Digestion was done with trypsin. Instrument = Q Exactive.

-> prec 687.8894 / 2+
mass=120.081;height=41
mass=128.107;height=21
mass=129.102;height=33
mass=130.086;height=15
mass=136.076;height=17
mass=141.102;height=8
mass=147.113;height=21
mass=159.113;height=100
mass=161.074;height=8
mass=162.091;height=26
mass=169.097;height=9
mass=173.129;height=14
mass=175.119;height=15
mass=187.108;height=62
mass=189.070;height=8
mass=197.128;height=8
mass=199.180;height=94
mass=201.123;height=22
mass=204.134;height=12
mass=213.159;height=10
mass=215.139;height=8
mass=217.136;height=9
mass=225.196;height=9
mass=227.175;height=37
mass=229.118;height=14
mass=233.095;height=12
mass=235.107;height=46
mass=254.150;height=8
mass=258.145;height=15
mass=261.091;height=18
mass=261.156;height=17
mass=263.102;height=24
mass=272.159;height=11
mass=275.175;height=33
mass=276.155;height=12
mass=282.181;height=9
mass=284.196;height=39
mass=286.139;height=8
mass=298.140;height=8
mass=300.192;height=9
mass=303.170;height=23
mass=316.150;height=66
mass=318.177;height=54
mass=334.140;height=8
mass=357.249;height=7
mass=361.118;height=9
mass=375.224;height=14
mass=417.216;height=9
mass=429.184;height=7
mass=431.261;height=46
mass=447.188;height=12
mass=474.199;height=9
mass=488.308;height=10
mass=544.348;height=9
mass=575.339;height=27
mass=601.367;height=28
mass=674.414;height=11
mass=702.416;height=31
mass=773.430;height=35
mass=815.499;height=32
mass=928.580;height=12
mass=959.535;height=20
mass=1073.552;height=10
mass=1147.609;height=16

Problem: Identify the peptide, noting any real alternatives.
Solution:
1. SVEMILTGILGGGK (prob. 99%)

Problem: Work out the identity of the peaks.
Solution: {"y1": 147.113, "y2": 204.134, "y3": 261.156, "y4": 318.177, "y5": 431.261, "y6": 544.348, "y7": 601.367, "y8": 702.416, "y9": 815.499, "y10": 928.580, "b2": 187.108, "b3": 316.150, "b4": 447.188, "y1-H2O": 129.102, "y1-NH3": 130.086, "b2-H2O": 169.097, "b3-H2O": 298.140, "b4-H2O": 429.184, "a2": 159.113, "internal-LTG-H2O": 254.150, "internal-LTG": 272.159, "internal-GIL": 284.196}

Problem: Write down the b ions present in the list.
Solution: b2, b3 and b4.

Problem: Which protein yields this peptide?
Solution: Uncharacterized protein (TDE_2784, Q73IZ3), residues 506 to 519.

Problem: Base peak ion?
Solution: The peak at m/z 159.113 comes from a2, that is, the first 2 residues (SV), charge 1+, minus CO.